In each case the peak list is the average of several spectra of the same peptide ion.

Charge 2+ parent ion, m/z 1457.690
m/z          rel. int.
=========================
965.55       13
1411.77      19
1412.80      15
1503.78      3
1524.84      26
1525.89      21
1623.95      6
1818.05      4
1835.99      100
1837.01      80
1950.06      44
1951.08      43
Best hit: EYMEVEALNPDVIEDNMLEGLTVYK
Assignment confidence: 60%
Other candidates: none found
Ion assignments:
- 1411.77: y12
- 1524.84: y13
- 1623.95: y14
- 1835.99: y16
- 1950.06: y17
- 965.55: b8
- 1503.78: b13
- 1818.05: y16-18
- 1412.80: y12 13C
- 1525.89: y13 13C
- 1837.01: y16 13C
- 1951.08: y17 13C

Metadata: Sampled organism(s): Plasmodium falciparum. Tandem mass spectra were obtained by CID. Low-resolution MS/MS; allow 0.5 m/z on fragment masses.